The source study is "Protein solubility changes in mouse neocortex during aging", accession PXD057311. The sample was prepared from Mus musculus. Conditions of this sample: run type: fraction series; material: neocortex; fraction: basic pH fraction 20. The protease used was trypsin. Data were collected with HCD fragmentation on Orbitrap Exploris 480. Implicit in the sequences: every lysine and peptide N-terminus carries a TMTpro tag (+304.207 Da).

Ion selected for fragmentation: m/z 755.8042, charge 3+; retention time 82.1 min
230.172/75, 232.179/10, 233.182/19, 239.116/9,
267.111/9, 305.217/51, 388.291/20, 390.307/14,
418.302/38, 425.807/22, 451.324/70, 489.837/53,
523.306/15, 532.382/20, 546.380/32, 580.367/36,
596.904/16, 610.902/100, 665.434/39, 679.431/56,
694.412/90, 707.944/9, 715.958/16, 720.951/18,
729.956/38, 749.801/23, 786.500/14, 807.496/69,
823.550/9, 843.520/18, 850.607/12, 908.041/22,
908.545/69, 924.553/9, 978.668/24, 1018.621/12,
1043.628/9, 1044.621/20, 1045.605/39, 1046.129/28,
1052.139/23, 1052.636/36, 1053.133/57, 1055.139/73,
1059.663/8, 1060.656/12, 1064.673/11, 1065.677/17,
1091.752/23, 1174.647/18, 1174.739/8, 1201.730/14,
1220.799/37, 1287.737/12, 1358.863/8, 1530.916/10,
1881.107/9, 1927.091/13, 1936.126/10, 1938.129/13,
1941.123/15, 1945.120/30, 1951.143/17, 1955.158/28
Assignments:
  239.116 int HT
  267.111 int EH
  305.217 intact tag
  390.307 a1
  418.302 b1
  425.807 b2²⁺
  451.324 y1
  489.837 b3²⁺
  523.306 y6²⁺
  546.380 b4²⁺
  580.367 y2
  610.902 b5²⁺
  679.431 b6²⁺
  694.412 y3
  720.951 b7-H2O²⁺
  729.956 b7²⁺
  749.801 parent-H2O³⁺
  786.500 b8²⁺
  807.496 y4
  843.520 b9²⁺
  850.607 b2
  908.041 b10²⁺
  908.545 y5
  924.553 y10²⁺
  978.668 b3
  1045.605 y6
  1091.752 b4
  1174.647 y7
  1220.799 b5
  1287.737 y8
Best hit: LKQIEHTLNEK [high]
Modified residues: only the fixed ones
Elemental formula: C83[13C]21H176N20[15N]6O28
Share of listed intensity explained: 59%
Backbone bonds with an ion: 10 of 10
Observed mass: 2264.391 Da
Order taken from the database: none